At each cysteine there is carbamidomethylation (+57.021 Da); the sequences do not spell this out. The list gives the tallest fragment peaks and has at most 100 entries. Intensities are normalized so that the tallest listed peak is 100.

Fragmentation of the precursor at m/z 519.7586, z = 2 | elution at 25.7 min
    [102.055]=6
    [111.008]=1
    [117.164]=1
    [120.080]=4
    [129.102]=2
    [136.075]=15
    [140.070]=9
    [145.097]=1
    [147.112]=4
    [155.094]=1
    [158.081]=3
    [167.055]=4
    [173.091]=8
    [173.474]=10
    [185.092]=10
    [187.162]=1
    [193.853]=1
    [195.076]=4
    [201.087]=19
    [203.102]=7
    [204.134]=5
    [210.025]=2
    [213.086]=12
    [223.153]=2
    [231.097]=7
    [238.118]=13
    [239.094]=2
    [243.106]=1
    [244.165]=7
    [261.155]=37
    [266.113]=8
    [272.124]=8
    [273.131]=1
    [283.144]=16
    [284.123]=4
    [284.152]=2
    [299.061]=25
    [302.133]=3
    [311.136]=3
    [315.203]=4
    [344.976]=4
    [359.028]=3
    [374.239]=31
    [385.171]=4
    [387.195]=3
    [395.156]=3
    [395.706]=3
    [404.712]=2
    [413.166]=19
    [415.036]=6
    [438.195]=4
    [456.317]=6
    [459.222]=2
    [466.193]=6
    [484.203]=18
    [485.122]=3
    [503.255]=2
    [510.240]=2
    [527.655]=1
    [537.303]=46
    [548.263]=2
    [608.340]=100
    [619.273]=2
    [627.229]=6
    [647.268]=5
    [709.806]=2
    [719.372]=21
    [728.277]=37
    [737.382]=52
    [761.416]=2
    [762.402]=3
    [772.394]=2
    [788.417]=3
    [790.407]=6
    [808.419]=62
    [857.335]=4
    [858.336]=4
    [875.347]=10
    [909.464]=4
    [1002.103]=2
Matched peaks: a1 = 102.055; y1-18 = 129.102; imm. Y = 136.075; int(TA-28) = 145.097; y1 = 147.112; int(TA) = 173.091; int(AE) = 201.087; a2 = 203.102; y2 = 204.134; b2-18 = 213.086; b2 = 231.097; y3 = 261.155; int(AEA) = 272.124; b3-18 = 284.123; b3 = 302.133; y4 = 374.239; y8-18(2+) = 395.706; y8(2+) = 404.712; b4-18 = 413.166; b5-18 = 484.203; y5 = 537.303; y6 = 608.340; b6-18 = 647.268; y7-18 = 719.372; y7 = 737.382; y8-18 = 790.407; y8 = 808.419; y9 = 909.464
Assignment: ETAEAYLGGK - 99%
Elemental formula: C45H71N11O17
Mass error: -0.3 ppm
Share of listed intensity explained: 66%
Bond coverage: 9 of 9
From protein: Heat shock protein S (SJAG_01186, B6JZZ7)
Protein's organism: Schizosaccharomyces japonicus
Precursor neutral mass: 1037.503 Da
Order taken from the database: none

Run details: Sample from Schizosaccharomyces japonicus. Protease used: trypsin. Acquisition: HCD on Orbitrap Fusion.